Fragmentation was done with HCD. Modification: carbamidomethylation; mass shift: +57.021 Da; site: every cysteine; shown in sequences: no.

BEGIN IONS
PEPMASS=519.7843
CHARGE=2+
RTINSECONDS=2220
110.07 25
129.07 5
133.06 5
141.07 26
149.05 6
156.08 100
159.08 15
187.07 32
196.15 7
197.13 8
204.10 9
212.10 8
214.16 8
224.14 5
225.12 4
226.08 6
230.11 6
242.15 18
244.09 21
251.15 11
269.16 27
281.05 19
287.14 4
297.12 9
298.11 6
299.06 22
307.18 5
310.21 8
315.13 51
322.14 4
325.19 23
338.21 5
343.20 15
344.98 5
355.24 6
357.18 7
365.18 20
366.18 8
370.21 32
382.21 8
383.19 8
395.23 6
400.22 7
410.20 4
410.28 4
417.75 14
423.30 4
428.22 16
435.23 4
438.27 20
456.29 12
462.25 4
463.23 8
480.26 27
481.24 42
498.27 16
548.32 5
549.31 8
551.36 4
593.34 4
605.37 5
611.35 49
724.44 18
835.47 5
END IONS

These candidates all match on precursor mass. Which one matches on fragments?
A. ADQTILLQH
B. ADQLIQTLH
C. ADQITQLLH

B fits best. Tally of matched b and y ions: 4 for A, 9 for B and 7 for C.

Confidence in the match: secure, 99%
Fragment assignments: 156.08: y1, 315.13: b3, 611.35: y5, 481.24: y4-NH3, 370.21: y3, 187.07: b2, 269.16: y2, 480.26: y4-H2O, 110.07: H immonium, 325.19: internal-IQT-H2O, 244.09: internal-DQ, 242.15: internal-QL, 724.44: y6, 428.22: b4, 498.27: y4, 159.08: a2, 343.20: internal-IQT, 417.75: y7-H2O++, 456.29: internal-LIQT, 251.15: y2-H2O, 297.12: b3-H2O, 212.10: internal-QT-H2O, 214.16: internal-QL-CO, 357.18: internal-DQL, 400.22: a4, 298.11: b3-NH3, 355.24: internal-QLI, 230.11: internal-QT, 835.47: y7-NH3, 593.34: y5-H2O, 410.20: b4-H2O, 287.14: a3